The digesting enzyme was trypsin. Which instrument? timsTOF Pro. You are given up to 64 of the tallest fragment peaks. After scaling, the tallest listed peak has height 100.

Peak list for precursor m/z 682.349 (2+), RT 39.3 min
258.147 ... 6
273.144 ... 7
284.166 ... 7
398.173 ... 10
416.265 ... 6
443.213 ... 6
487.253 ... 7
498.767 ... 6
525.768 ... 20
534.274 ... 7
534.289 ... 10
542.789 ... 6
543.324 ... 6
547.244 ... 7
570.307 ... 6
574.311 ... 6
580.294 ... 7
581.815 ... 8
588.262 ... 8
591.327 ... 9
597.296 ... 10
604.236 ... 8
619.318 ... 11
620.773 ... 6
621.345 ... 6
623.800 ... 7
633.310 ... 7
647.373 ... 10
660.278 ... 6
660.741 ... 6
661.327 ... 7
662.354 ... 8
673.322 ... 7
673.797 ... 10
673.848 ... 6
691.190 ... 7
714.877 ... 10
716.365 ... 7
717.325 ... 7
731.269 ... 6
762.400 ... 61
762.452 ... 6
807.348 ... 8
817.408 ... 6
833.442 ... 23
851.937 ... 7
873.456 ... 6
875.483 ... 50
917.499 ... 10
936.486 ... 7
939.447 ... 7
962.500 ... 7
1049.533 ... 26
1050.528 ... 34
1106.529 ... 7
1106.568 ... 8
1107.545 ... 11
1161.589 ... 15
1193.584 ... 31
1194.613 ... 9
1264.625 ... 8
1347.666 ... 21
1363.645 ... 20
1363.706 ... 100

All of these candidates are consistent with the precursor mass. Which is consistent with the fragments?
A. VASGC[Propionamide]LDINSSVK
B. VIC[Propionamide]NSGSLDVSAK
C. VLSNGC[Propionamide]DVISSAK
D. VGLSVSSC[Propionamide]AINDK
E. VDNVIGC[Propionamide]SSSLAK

Candidate A.

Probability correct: 99%
Peak assignments:
258.15  b3
534.29  y5
597.30  y11++
647.37  y6
717.33  b7
762.40  y7
875.48  y8
1049.53  y9
1193.58  y11
1264.63  y12